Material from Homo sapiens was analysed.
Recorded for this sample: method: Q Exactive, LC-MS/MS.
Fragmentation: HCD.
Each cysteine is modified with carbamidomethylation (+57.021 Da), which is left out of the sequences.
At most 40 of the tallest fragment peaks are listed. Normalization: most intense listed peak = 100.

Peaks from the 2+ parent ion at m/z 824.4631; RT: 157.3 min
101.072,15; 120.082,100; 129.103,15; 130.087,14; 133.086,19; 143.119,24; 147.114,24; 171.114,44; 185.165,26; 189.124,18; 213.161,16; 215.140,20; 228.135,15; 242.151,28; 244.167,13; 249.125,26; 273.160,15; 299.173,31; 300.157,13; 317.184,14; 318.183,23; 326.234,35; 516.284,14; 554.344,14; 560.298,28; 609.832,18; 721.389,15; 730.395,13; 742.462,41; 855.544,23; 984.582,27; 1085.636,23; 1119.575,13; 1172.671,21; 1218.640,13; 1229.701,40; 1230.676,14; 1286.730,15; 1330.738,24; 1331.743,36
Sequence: VAFTGSTEIGRVIQVA (prob. 0.99)
Mods: none; Monoisotopic mass: 1646.8992 Da; Precursor mass error: +7.6 ppm; Cleavages seen: 12 of 15; Protein match: Aldehyde dehydrogenase, mitochondrial (ALDH2, P05091); Organism: Homo sapiens; Precursor neutral mass: 1646.912 Da; Order not shown by the fragments: V1-A2, G10-R11, V15-A16
Matched peaks:
101.072,15 = immonium Q; 120.082,100 = immonium F; 129.103,15 = n/a; 130.087,14 = n/a; 133.086,19 = n/a; 143.119,24 = a_2; 147.114,24 = n/a; 171.114,44 = b_2; 185.165,26 = int(VI-CO); 189.124,18 = y_2; 213.161,16 = int(VI); 215.140,20 = n/a; 228.135,15 = int(QV); 242.151,28 = int(IQ); 244.167,13 = n/a; 249.125,26 = int(FT); 273.160,15 = n/a; 299.173,31 = y_3-H2O; 300.157,13 = y_3-NH3; 317.184,14 = y_3; 318.183,23 = b_3; 326.234,35 = n/a; 516.284,14 = n/a; 554.344,14 = n/a; 560.298,28 = b_11++; 609.832,18 = b_12++; 721.389,15 = b_14-H2O++; 730.395,13 = b_14++; 742.462,41 = y_7; 855.544,23 = y_8; 984.582,27 = y_9; 1085.636,23 = y_10; 1119.575,13 = b_11; 1172.671,21 = y_11; 1218.640,13 = n/a; 1229.701,40 = y_12; 1230.676,14 = n/a; 1286.730,15 = n/a; 1330.738,24 = y_13; 1331.743,36 = b_13